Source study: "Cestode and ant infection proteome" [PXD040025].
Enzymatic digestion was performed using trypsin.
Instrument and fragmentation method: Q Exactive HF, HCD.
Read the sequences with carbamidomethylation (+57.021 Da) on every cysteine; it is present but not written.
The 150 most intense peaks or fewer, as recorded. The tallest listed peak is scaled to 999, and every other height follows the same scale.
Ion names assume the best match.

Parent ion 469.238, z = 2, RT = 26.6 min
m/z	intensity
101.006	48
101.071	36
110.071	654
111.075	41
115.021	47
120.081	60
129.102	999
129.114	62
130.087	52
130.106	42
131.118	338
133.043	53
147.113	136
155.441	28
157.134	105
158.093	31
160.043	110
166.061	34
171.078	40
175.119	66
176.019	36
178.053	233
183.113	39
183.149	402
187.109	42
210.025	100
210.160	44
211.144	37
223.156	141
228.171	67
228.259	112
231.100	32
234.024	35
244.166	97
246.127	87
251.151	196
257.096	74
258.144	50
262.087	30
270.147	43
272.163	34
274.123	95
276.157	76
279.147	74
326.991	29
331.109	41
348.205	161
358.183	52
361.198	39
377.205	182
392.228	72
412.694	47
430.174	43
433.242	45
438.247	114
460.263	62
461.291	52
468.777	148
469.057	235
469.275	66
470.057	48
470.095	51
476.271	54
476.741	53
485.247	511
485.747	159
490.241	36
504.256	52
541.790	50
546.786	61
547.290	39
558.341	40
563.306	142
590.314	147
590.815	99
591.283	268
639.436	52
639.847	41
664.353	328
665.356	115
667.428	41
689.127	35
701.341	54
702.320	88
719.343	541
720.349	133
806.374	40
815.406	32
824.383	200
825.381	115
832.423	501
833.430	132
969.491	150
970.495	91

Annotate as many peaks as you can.
147.11,y1
276.16,y2
377.21,y3
476.27,y4
563.31,y5
664.35,y6
824.38,y7
412.69,y7^2
274.12,b2
129.10,y1-18
130.09,y1-17
258.14,y2-18
806.37,y7-18
246.13,a2
133.04,Imm-C(cam)
130.11,y1-18 13C
665.36,y6 13C
825.38,y7 13C

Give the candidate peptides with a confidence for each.
LCTSVTEK
Probability correct: 99%

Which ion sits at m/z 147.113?
The ion observed at m/z 147.113 is y1. It represents the last residue (K), charge 1+.

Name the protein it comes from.
Mitochondrial-processing peptidase subunit beta (LOC112452386, A0A6J1PG23, Temnothorax curvispinosus), residues 376 to 383 (shared; other genes: 1).

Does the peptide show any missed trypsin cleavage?
No missed sites.